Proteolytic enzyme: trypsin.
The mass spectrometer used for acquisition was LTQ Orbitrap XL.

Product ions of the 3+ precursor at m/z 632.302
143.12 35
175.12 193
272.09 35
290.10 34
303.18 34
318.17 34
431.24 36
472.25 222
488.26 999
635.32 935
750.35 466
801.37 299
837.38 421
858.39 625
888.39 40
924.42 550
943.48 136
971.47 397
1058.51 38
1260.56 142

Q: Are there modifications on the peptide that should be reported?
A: No, none.

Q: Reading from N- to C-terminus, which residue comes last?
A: It is arginine (R).

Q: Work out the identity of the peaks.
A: y1 (175.12), y2 (303.18), y3 (431.24), y4 (488.26), y5 (635.32), y5++ (318.17), y6 (750.35), y7 (837.38), y8 (924.42), b7 (801.37), b8 (858.39), b9 (971.47), b10 (1058.51), b12 (1260.56), a9 (943.48), internal-SSD-H2O (272.09), internal-SSD (290.10)

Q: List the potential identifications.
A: GDTERLEGLSSDFGQQR, 99%

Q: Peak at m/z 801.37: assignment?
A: mz=801.37; ion=b7; description=the first 7 residues (GDTERLE), charge 1+